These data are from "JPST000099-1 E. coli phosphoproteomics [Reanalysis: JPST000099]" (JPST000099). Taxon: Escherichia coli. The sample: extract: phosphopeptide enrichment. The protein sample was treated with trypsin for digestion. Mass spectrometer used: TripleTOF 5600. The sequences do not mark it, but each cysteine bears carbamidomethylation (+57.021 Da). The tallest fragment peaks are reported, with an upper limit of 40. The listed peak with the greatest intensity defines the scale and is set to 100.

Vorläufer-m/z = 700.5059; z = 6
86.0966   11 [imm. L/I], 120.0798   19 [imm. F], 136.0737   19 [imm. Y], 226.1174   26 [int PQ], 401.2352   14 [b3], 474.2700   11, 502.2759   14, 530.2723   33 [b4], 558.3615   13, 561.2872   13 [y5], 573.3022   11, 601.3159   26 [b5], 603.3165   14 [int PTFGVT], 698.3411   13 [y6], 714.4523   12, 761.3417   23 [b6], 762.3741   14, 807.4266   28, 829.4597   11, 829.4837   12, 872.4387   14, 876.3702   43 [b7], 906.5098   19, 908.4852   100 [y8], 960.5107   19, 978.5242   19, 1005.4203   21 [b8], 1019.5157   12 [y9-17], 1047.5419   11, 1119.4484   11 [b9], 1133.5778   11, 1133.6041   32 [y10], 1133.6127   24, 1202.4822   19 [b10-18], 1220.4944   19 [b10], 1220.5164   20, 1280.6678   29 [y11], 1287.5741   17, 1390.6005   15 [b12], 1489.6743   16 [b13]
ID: RMIEACDENTIGVVPTFGVTYTGNYEFPQPLHDALDK
How sure: good
Close rivals: none
Modified residues: only the fixed ones
Calculated mass: 4196.9823 Da
Precursor neutral mass: 4196.992 Da
Residues the ladder does not order: R1-I3, I11-G12, V14-E26, P28-Q29, P30-L31, D33-K37